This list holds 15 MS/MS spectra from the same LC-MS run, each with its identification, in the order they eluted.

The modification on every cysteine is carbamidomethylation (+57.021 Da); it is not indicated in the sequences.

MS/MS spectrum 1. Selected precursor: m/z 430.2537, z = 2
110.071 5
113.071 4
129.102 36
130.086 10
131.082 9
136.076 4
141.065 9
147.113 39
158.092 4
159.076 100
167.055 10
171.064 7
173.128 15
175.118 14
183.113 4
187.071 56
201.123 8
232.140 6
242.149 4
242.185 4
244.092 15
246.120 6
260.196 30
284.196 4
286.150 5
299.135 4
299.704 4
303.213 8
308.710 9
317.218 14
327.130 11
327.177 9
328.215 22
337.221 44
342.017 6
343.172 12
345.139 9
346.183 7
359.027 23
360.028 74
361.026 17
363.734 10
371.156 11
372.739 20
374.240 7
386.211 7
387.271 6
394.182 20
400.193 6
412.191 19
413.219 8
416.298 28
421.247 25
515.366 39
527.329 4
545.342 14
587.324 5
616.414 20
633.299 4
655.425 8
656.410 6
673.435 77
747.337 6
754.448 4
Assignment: DAGTVIRK (0.99)
Calculated monoisotopic mass: 858.4923 Da
Bond coverage: 7 of 7
Residues whose order the peaks leave open: none
Fragment matches: a2 159.076, y6 673.435, b2 187.071, y6(2+) 337.221, y1 147.113, y4 515.366, y1-H2O 129.102, y3 416.298, p-H2O(2+) 421.247, y6-H2O(2+) 328.215, y5 616.414, y7(2+) 372.739, b3 244.092, internal-TV-CO 173.128, b4-H2O 327.130, y7-H2O(2+) 363.734, y1-NH3 130.086, b4 345.139, y5(2+) 308.710, y6-H2O 655.425, y2 303.213, internal-TV 201.123, y6-NH3 656.410, internal-TV-H2O 183.113, y5-H2O(2+) 299.704

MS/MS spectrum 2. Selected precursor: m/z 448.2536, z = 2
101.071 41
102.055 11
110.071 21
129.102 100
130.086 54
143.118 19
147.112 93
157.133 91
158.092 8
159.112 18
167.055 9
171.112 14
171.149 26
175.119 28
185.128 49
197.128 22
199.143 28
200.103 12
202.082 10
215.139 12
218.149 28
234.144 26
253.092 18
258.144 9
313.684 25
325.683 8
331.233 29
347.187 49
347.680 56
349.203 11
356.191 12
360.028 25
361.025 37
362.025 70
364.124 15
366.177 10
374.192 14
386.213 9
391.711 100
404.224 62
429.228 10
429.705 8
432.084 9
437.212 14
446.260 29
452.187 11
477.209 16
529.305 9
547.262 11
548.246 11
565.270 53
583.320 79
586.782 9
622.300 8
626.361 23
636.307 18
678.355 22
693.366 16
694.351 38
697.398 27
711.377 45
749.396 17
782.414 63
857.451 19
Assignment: LAQHDLAK (0.99)
Calculated monoisotopic mass: 894.4923 Da
Bond coverage: 7 of 7
Residues whose order the peaks leave open: none
Fragment matches: y7(2+) 391.711, y1-H2O 129.102, y1 147.112, a2 157.133, y5 583.320, y7 782.414, y6-NH3(2+) 347.680, y1-NH3 130.086, b5 565.270, b2 185.128, y6-H2O(2+) 347.187, y6 711.377, imm Q 101.071, y6-NH3 694.351, y3 331.233, y4 446.260, y2 218.149, b6 678.355, imm H 110.071, internal-HD 253.092, b7 749.396, y6-H2O 693.366, internal-HDLA 437.212, internal-AQ 200.103, y6(2+) 356.191, internal-AQHD 452.187, b5-NH3 548.246, b5-H2O 547.262, internal-HDL 366.177

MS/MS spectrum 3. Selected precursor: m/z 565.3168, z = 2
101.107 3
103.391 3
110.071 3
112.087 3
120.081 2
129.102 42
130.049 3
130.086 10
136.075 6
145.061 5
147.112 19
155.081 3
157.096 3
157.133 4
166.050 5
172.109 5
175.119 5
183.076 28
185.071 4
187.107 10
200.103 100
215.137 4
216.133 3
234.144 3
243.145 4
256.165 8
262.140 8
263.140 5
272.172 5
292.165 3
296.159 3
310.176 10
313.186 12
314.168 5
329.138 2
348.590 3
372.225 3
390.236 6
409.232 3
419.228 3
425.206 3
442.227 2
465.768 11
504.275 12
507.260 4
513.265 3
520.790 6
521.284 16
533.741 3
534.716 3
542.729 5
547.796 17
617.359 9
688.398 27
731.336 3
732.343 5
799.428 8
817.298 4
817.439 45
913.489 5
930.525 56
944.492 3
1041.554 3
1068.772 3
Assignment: AQIEALNKDK (0.99)
Calculated monoisotopic mass: 1128.6139 Da
Bond coverage: 8 of 9
Residues whose order the peaks leave open: A1-Q2
Fragment matches: b2 200.103, y8 930.525, y7 817.439, y1-H2O 129.102, b2-NH3 183.076, y6 688.398, y1 147.112, y9-NH3(2+) 521.284, b3 313.186, y4 504.275, y8(2+) 465.768, y1-NH3 130.086, y5 617.359, y2 262.140, y7-H2O 799.428, y9-H2O(2+) 520.790, y3 390.236, internal-IEA 314.168, a2 172.109, y8-NH3 913.489, internal-NK 243.145, b4-NH3 425.206, y9-NH3 1041.554, b5 513.265, imm K 101.107, b3-NH3 296.159, y3-H2O 372.225, b4 442.227

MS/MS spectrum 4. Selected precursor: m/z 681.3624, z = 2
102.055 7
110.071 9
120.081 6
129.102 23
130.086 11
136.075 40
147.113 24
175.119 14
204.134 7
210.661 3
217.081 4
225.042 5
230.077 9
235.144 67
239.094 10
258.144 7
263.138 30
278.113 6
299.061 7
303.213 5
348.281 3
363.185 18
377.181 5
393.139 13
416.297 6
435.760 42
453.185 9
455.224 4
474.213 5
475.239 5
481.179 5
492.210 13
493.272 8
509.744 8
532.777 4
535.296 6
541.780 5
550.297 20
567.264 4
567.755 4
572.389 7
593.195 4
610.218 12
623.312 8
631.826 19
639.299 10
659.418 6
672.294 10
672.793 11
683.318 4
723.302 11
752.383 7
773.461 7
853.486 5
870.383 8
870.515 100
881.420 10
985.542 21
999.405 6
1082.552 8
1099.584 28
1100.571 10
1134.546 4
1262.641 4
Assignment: VYNDPNSGVIKR (0.99)
Calculated monoisotopic mass: 1360.7099 Da
Bond coverage: 10 of 11
Residues whose order the peaks leave open: G8-V9
Fragment matches: y8 870.515, a2 235.144, y8(2+) 435.760, imm Y 136.075, b2 263.138, y10 1099.584, y9 985.542, y10(2+) 550.297, y11(2+) 631.826, y1 175.119, internal-YND 393.139, b4 492.210, internal-ND 230.077, y11-NH3(2+) 623.312, y9(2+) 493.272, y10-NH3 1082.552, y5 572.389, y7 773.461, y6 659.418, y3 416.297, internal-YN 278.113, y10-NH3(2+) 541.780, b3 377.181, y2 303.213, y8-NH3 853.486, internal-PNSGV 455.224, y11 1262.641
Probably co-isolated: GGNDHEIFESEK/2 at m/z 681.30, with y1 147.113, y3 363.185, b5 481.179, b6 610.218, y5 639.299, b7 723.302, y6 752.383, y7 881.420

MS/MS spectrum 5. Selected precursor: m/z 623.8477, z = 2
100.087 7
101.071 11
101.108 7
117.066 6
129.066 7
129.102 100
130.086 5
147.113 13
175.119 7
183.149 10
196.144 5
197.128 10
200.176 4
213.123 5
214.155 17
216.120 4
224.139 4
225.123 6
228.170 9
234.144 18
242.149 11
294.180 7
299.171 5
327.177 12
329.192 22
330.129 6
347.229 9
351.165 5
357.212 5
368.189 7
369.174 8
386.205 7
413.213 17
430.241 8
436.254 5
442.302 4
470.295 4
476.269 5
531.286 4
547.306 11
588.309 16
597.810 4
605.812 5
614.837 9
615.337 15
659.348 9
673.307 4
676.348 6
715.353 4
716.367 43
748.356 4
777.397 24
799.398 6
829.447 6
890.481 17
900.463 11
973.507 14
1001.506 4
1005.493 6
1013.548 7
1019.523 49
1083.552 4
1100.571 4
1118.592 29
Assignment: KVEITEAELSK (0.99)
Calculated monoisotopic mass: 1245.6816 Da
Bond coverage: 10 of 10
Residues whose order the peaks leave open: none
Fragment matches: y1-H2O 129.102, y9 1019.523, y10 1118.592, y7 777.397, y2 234.144, y8 890.481, p-NH3(2+) 615.337, y1 147.113, b8 900.463, y5 547.306, y3 347.229, b2 228.170, p-H2O(2+) 614.837, a1 101.108, b9 1013.548, y6 676.348, internal-EAE 330.129, b3 357.212, y4 476.269, y1-NH3 130.086, a4 442.302, y9-H2O 1001.506, b4 470.295, b10-NH3 1083.552, a2 200.176, b10 1100.571

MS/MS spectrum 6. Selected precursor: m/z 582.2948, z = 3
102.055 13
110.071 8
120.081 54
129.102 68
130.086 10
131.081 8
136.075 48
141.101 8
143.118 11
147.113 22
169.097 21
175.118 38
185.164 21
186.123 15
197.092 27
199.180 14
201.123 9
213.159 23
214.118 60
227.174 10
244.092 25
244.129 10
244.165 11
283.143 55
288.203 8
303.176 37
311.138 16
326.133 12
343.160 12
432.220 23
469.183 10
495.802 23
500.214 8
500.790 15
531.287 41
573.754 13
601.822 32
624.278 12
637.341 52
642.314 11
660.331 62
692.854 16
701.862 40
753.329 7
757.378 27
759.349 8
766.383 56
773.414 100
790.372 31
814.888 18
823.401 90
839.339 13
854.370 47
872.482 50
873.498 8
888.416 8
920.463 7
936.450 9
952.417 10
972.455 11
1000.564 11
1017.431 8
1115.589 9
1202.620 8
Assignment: VNEEASDKVLEVEQR (0.99)
Calculated monoisotopic mass: 1743.8639 Da
Bond coverage: 13 of 14
Residues whose order the peaks leave open: S6-D7
Fragment matches: y6 773.414, y14(2+) 823.401, y5 660.331, b2 214.118, y13(2+) 766.383, y11(2+) 637.341, y7 872.482, y4 531.287, y12(2+) 701.862, y1 175.118, y2 303.176, y10(2+) 601.822, y13-H2O(2+) 757.378, b2-NH3 197.092, internal-NE 244.092, y3 432.220, internal-VL 213.159, internal-VL-CO 185.164, y14-NH3(2+) 814.888, y12-H2O(2+) 692.854, y8(2+) 500.790, a2 186.123, imm E 102.055, b3 343.160, b3-NH3 326.133, b9 972.455, y5-H2O 642.314, internal-DK 244.129
Probably co-isolated: FYTECLGM(ox)K/2 at m/z 582.76, with y1 147.113, b2 311.138, y5 624.278, y6 753.329, y7 854.370, y8 1017.431

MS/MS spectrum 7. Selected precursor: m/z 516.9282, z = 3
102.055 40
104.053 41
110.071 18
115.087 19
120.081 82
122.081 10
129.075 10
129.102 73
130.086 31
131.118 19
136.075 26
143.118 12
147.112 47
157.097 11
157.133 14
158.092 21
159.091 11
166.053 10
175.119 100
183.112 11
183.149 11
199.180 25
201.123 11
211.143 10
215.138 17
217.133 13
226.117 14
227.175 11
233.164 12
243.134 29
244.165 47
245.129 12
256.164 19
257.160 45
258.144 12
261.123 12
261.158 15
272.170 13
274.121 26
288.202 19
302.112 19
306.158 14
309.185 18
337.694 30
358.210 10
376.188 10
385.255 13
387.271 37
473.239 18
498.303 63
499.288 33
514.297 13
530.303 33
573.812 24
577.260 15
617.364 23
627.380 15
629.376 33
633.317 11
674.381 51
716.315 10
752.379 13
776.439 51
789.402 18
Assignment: LCEPFLDPQSSKK (0.90)
Calculated monoisotopic mass: 1547.7654 Da
Bond coverage: 5 of 12
Residues whose order the peaks leave open: L1-C2, P4-L6, P8-K12
Fragment matches: imm F 120.081, y1-H2O 129.102, y6 674.381, y1 147.112, imm E 102.055, y1-NH3 130.086, y6(2+) 337.694, b2 274.121, y10(2+) 573.812, y7 789.402
Probably co-isolated: VGTM(ox)IEIPR/2 at m/z 516.28, with b2 157.097, y1 175.119, b3 258.144, y2 272.170, y3 385.255, y4 514.297, y5 627.380

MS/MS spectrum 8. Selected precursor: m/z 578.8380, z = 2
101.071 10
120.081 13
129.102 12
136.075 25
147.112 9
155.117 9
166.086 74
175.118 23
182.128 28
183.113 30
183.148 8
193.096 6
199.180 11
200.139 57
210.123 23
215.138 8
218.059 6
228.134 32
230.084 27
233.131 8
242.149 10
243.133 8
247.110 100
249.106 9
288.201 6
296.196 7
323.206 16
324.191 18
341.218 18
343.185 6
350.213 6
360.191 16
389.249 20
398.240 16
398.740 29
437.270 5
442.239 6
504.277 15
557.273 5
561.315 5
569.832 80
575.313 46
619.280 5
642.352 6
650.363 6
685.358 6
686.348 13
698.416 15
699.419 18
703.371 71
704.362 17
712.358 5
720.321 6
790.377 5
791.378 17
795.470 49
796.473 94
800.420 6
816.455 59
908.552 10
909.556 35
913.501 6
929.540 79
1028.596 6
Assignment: QVLLQADTIR (0.99)
Calculated monoisotopic mass: 1155.6612 Da
Bond coverage: 8 of 9
Residues whose order the peaks leave open: Q1-V2
Fragment matches: p-H2O(2+) 569.832, y8 929.540, y6 703.371, y7 816.455, a2 200.139, y5 575.313, b2 228.134, b2-H2O 210.123, y1 175.118, y3 389.249, b3-NH3 324.191, b3 341.218, b3-H2O 323.206, y4 504.277, y6-NH3 686.348, internal-LQ 242.149, a1 101.071, internal-TI 215.138, y6-H2O(2+) 343.185, y2 288.201, y6-H2O 685.358, b4-NH3 437.270

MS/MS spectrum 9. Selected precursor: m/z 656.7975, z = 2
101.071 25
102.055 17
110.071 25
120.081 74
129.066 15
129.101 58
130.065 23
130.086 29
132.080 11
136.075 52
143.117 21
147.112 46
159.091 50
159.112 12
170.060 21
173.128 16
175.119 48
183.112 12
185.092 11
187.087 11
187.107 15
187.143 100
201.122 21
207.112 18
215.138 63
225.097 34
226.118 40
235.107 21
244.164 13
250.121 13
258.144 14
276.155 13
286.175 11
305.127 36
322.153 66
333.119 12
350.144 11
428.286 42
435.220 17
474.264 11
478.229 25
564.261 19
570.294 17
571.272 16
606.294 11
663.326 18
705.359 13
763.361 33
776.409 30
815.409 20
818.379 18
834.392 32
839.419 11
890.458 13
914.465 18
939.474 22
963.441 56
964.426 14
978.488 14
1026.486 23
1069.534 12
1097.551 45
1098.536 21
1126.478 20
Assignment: WYEEVQAMEK (0.99)
Calculated monoisotopic mass: 1311.5805 Da
Bond coverage: 7 of 9
Residues whose order the peaks leave open: W1-Y2, A7-M8
Fragment matches: a2 322.153, y1-H2O 129.101, y8 963.441, imm Y 136.075, imm W 159.091, y1 147.112, y7 834.392, y1-NH3 130.086, imm Q 101.071, y4 478.229, imm E 102.055, y2-H2O 258.144, y2 276.155, y6 705.359, y5 606.294, b2 350.144

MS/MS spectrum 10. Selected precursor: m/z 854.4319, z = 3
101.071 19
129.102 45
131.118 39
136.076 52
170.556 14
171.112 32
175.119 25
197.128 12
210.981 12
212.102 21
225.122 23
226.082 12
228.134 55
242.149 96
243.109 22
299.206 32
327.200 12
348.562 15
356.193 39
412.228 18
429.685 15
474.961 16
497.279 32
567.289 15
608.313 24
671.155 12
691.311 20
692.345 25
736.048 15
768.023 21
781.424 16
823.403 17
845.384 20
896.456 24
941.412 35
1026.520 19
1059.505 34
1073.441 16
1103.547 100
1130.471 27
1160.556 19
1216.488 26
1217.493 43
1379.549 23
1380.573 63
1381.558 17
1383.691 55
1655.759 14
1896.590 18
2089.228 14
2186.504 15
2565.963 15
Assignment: LQNPGGLNQQQPNLYDLQQHQK (0.90)
Calculated monoisotopic mass: 2560.2782 Da
Bond coverage: 9 of 21
Residues whose order the peaks leave open: L1-Q2, P4-G5, L7-Q11, P12-L14, L17-Q19, H20-K22
Fragment matches: y19(2+) 1103.547, b2 242.149, internal-GGL 228.134, y11 1383.691, imm Y 136.076, y1-H2O 129.102, b3 356.193, y8 1059.505, y11(2+) 692.345, y7 896.456, b2-NH3 225.122, internal-PGG 212.102, y17(2+) 1026.520, imm Q 101.071, y20(2+) 1160.556, y3 412.228, y6 781.424, b6 567.289

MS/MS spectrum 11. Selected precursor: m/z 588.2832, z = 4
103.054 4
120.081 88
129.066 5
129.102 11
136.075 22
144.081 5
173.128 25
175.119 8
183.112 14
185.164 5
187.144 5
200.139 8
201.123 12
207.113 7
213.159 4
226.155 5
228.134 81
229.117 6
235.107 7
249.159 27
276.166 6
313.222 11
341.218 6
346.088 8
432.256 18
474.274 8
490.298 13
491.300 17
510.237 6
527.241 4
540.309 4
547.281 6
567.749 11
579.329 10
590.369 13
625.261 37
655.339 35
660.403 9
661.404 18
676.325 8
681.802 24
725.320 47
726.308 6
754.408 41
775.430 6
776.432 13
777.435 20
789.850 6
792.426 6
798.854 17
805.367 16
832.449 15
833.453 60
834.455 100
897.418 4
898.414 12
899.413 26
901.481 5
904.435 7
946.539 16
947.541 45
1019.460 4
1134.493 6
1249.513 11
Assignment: KPVNTDVFSLDDDVEEDKRE (0.99)
Calculated monoisotopic mass: 2349.0972 Da
Bond coverage: 14 of 19
Residues whose order the peaks leave open: K1-P2, V3-T5, K18-E20
Fragment matches: imm F 120.081, y12(2+) 725.320, b7 754.408, y10(2+) 625.261, b6 655.339, y11(2+) 681.802, y3 432.256, y13(2+) 798.854, y6 805.367, y9(2+) 567.749, y10 1249.513, internal-DDD 346.088, y5 676.325, y7 904.435, y9 1134.493, y8(2+) 510.237, y4 547.281, y13-H2O(2+) 789.850, b2 226.155, b8 901.481, y8 1019.460, b5 540.309
Probably co-isolated: AGVLGDAVTITR/2 at m/z 586.84, with b2 129.066, y1 175.119, b3 228.134, y2 276.166, b4 341.218, y4 490.298, y6 660.403, y7 775.430, y8 832.449

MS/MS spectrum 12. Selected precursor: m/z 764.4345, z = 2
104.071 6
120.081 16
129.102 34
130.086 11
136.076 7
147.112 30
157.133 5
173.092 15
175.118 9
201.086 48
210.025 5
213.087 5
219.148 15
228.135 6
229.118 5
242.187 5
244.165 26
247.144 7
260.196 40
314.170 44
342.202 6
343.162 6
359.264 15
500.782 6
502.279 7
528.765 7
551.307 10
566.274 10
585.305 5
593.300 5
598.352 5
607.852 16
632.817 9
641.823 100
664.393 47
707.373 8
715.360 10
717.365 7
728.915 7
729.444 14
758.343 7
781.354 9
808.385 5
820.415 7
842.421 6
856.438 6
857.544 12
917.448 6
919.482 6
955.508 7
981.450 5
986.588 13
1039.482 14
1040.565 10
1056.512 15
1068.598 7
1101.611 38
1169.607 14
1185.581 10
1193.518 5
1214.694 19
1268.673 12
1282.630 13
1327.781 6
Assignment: AELLDEKEQIVLK (0.99)
Calculated monoisotopic mass: 1526.8556 Da
Bond coverage: 11 of 12
Residues whose order the peaks leave open: E8-Q9
Fragment matches: b2 201.086, y11(2+) 664.393, b3 314.170, y2 260.196, y9 1101.611, y1-H2O 129.102, y1 147.112, y10 1214.694, y10(2+) 607.852, b9 1056.512, a2 173.092, y3 359.264, b10 1169.607, y6 729.444, b9-NH3 1039.482, y8 986.588, y7 857.544, b11 1268.673, y1-NH3 130.086, y9(2+) 551.307, y12(2+) 728.915, b9(2+) 528.765, internal-LLD 342.202, y11 1327.781, b10(2+) 585.305, y2-H2O 242.187, internal-LD 229.118

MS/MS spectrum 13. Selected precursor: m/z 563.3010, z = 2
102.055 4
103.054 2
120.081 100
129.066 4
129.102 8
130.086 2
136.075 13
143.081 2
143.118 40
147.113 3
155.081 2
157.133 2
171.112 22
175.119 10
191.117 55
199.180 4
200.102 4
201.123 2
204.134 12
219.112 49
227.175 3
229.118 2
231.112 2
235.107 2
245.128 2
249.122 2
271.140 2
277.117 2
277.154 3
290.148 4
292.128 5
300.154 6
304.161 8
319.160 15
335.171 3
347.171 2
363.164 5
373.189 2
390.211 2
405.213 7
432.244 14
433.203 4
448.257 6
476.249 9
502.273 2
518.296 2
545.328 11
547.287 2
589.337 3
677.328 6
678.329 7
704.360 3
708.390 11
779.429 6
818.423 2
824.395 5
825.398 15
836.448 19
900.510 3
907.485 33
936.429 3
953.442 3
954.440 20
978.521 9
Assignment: FAAGAYLIDGK (0.99)
Calculated monoisotopic mass: 1124.5866 Da
Bond coverage: 10 of 10
Residues whose order the peaks leave open: none
Fragment matches: imm F 120.081, a2 191.117, b2 219.112, y9 907.485, y8 836.448, y3 319.160, y4 432.244, imm Y 136.075, y2 204.134, y6 708.390, y5 545.328, y10 978.521, y1-H2O 129.102, internal-GAYL 405.213, y7 779.429, internal-GAY 292.128, internal-AGAY 363.164, internal-LI-CO 199.180, internal-AG 129.066, b3 290.148, internal-AAG 200.102, y1 147.113, internal-YL 277.154, internal-LI 227.175, internal-ID-CO 201.123, b4 347.171, internal-AAGA 271.140, internal-ID 229.118, internal-AA 143.081, y1-NH3 130.086, internal-AY 235.107
Probably co-isolated: AVEFLMEER/2 at m/z 562.28, with b2 171.112, y1 175.119, b3 300.154, y2 304.161, y3 433.203, y5 677.328, y6 824.395, y7 953.442

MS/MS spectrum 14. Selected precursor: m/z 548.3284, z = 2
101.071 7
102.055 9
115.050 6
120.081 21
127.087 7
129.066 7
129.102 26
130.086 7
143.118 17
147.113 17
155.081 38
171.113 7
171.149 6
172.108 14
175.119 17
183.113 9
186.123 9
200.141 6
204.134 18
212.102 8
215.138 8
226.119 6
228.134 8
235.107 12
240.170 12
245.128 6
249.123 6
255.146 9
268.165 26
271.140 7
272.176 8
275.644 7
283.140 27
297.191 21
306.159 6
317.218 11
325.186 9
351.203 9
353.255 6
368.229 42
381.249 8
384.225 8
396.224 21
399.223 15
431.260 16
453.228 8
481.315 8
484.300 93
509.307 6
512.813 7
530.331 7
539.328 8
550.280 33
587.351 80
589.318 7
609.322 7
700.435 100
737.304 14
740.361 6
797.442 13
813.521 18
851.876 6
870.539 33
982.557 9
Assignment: AGPGILGVNLGK (0.99)
Calculated monoisotopic mass: 1094.6448 Da
Bond coverage: 11 of 11
Residues whose order the peaks leave open: none
Fragment matches: y7 700.435, y10(2+) 484.300, y6 587.351, a5 368.229, internal-GP 155.081, y9 870.539, b4 283.140, internal-PGI 268.165, y1-H2O 129.102, b5 396.224, y8 813.521, y2 204.134, internal-GI-CO 143.118, y1 147.113, y4 431.260, y3 317.218, a4 255.146, internal-GPGI 325.186, y2-H2O 186.123, internal-NL 228.134, internal-PGIL 381.249, a6 481.315, p-H2O(2+) 539.328, internal-LGVN 384.225, internal-GPG 212.102, internal-GP-CO 127.087, y1-NH3 130.086, internal-GVN 271.140, a2 101.071, y5 530.331, y11(2+) 512.813, b2 129.066, internal-GI 171.113, b6 509.307, b3 226.119, internal-NL-CO 200.141

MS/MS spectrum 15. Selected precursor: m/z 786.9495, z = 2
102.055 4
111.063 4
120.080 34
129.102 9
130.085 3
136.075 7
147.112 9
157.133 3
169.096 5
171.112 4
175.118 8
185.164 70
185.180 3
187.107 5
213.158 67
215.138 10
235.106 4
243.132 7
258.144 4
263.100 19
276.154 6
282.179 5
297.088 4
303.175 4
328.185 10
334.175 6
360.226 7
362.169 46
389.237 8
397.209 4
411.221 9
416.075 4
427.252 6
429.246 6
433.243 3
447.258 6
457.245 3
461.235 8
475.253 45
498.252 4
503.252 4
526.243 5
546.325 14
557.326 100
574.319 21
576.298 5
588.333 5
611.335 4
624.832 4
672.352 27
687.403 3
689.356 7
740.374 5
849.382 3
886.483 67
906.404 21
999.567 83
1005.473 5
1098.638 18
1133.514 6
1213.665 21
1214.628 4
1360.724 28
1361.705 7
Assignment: LVFDVITIDPALEK (0.99)
Calculated monoisotopic mass: 1571.8811 Da
Bond coverage: 10 of 13
Residues whose order the peaks leave open: L1-V2, T7-I8, P10-A11
Fragment matches: y5 557.326, y9 999.567, a2 185.164, b2 213.158, y8 886.483, internal-VFD 362.169, b4 475.253, imm F 120.080, y12 1360.724, y6 672.352, b5 574.319, y11 1213.665, internal-FD 263.100, y10 1098.638, a5 546.325, internal-DVI 328.185, internal-IT 215.138, y1 147.112, y1-H2O 129.102, internal-PALE 411.221, y3 389.237, internal-VFDV 461.235, b3 360.226, a4 447.258, y2 276.154, internal-PAL 282.179, internal-PA 169.096, internal-FD-CO 235.106, imm E 102.055, y2-H2O 258.144, internal-IDPA 397.209, y1-NH3 130.085, b4-H2O 457.245, b6 687.403
Probably co-isolated: IEPNATVAIFGLGAVGCSVAEGAR/3 at m/z 787.07, with y1 175.118, b2 243.132, y3 303.175, y5 503.252, y7 689.356, y8 849.382, y9 906.404, y10 1005.473

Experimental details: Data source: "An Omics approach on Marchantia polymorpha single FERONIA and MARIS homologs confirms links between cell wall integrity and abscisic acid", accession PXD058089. The sample originates from Marchantia polymorpha. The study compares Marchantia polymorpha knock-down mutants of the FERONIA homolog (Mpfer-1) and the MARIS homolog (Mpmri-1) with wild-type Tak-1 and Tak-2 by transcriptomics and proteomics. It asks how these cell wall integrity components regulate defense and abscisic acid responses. Conditions of this sample: run type: fraction series; material: thallus with rhizoids; pooled conditions: Tak-1, Tak-2, Mpfer-1, Mpmri-1; extract: strong cation exchange fractionation; fraction: SCX fraction 7. Enzyme used for proteolysis: trypsin. Peptides were fragmented with HCD and the spectra were recorded on Q Exactive Plus.